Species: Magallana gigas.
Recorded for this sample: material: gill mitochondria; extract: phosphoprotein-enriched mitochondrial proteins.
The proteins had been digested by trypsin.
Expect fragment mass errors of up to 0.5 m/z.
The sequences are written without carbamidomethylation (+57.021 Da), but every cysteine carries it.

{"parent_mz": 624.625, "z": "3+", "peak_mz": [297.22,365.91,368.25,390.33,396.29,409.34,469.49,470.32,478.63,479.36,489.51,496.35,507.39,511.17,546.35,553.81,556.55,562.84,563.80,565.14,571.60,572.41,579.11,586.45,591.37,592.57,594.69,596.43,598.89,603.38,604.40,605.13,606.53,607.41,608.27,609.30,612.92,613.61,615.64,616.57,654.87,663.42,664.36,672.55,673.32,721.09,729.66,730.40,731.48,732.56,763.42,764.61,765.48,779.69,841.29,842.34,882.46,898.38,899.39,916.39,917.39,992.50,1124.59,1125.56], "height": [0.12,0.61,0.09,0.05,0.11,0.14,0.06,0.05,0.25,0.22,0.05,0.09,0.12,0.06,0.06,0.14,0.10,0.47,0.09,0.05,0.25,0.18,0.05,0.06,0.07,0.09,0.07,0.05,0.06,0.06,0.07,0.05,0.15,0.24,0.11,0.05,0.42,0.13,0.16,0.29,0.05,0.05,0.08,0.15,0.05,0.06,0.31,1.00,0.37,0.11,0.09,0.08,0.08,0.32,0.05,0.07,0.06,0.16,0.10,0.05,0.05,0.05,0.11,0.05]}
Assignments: 390.33: y3 | 546.35: y5 | 730.40: y7 | 365.91: y7++ | 478.63: y9++ | 672.55: y13++ | 729.66: y14++ | 779.69: y15++ | 916.39: b9 | 571.60: b11++ | 297.22: b3-H2O | 396.29: b4-H2O | 511.17: b5-H2O | 898.38: b9-H2O | 1124.59: b11-H2O | 507.39: b10++ or y10++ | 562.84: y16+++ or b11-H2O++ | 731.48: y7 iso1 | 899.39: b9-H2O iso1 | 1125.56: b11-H2O iso1
Potential peptides:
  EGQVDKDSGPEPSGVQDK (confidence 99%)
Mods: none
Theoretical neutral mass: 1870.8545 Da
Share of listed intensity explained: 52%
Bonds covered: 7 of 17
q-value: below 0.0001
Order taken from the database: E1-Q3, K6-G9, P10-E11, P12-S13, G14-V15, Q16-K18